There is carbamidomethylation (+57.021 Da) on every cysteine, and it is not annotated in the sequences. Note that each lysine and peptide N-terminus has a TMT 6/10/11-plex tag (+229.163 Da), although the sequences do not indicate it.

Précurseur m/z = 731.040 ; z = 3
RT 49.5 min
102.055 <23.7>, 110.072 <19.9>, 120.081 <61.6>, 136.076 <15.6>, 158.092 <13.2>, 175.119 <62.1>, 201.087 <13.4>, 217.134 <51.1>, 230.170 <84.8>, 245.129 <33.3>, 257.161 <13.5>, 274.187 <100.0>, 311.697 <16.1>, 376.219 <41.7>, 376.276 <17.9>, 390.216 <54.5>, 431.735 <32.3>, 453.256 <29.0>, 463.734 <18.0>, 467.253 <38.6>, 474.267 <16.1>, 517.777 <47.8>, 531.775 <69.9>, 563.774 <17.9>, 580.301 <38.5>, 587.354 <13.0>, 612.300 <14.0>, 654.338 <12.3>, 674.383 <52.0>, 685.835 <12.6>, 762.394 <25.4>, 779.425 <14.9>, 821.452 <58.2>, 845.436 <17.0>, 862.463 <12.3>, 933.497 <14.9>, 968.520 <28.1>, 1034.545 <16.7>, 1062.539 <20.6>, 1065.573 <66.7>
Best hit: RYTEM(ox)AEPFFSLAEVR (confidence 0.99)
Mods: oxidation on M5 | Elemental formula: C96[13C]4H152N23[15N]O29S | Monoisotopic mass: 2190.0982 Da | Bond coverage: 10 of 15 | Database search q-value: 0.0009 | Source protein: Myogenesis-regulating glycosidase (Myorg, Q69ZQ1) | Protein positions: 488-503 | Organism: Mus musculus | Order taken from the database: R1-E4, A6-E7, A13-E14
Annotated peaks: y2 (274.187), intact tag (230.170), y9 (1065.573), y1 (175.119), Imm-F (120.081), y7 (821.452), b4++ (390.216), y6 (674.383), int. PF-CO (217.134), int. PF (245.129), y8 (968.520), b4-NH3 (762.394), Imm-E (102.055), b7-CH4SO (1062.539), b5++ (463.734), b7++ (563.774), y4 (474.267), Imm-Y (136.076), b4 (779.425), b6-CH4SO (933.497), b8++ (612.300), y2-NH3 (257.161), int. AE (201.087), y1-NH3 (158.092), y5 (587.354), b9++ (685.835), b5-CH4SO (862.463)

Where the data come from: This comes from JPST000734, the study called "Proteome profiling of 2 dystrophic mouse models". The sample originates from Mus musculus. The sample: strain: C57BL/6 background; material: tibialis anterior muscle; health: mixed: healthy and Duchenne muscular dystrophy models; multiplexed genotypes: wild type, mdx, mdx52 (3 mice each); fraction: IEF fraction 68. Proteolytic enzyme: trypsin. The measurements used Q Exactive as the mass spectrometer and HCD for fragmentation.